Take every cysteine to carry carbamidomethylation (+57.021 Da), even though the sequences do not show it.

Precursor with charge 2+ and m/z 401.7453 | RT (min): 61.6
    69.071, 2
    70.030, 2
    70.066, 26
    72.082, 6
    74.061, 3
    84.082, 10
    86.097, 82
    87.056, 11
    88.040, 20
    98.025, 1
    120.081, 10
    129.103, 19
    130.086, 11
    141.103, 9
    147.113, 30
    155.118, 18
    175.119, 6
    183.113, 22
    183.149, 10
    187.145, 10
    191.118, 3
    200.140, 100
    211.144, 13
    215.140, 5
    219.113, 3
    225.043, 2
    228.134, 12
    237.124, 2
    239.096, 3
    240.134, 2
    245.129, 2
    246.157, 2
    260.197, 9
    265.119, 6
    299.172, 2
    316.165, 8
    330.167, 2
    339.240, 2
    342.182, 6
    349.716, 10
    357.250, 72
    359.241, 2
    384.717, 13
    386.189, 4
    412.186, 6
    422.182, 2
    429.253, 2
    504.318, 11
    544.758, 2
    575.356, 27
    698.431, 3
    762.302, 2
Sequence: NIAFPLK
Reliability: 50%
Lower-ranked matches: NLAFPLK (prob. 50%)
Observed mass: 801.476 Da
Marked peaks for the first candidate: 147.113 [y1], 260.197 [y2], 357.250 [y3], 504.318 [y4], 575.356 [y5], 228.134 [b2], 299.172 [b3], 129.103 [y1-H2O], 130.086 [y1-NH3], 339.240 [y3-H2O], 87.056 [a1], 200.140 [a2], 183.149 [internal PL-CO], 191.118 [internal AF-CO], 211.144 [internal PL], 219.113 [internal AF], 245.129 [internal FP], 316.165 [internal AFP], 429.253 [internal IAFP], 70.066 [immonium P], 84.082 [immonium K-NH3], 86.097 [immonium L/I], 120.081 [immonium F]

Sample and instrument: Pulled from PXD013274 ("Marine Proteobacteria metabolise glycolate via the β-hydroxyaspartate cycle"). The sample was prepared from Paracoccus denitrificans PD1222. Experimental condition: strain: PD1222; material: cells; time: mid-exponential phase; extract: SDS lysate, tryptic peptides (SP3). Enzyme used for proteolysis: trypsin. Recorded on Q Exactive.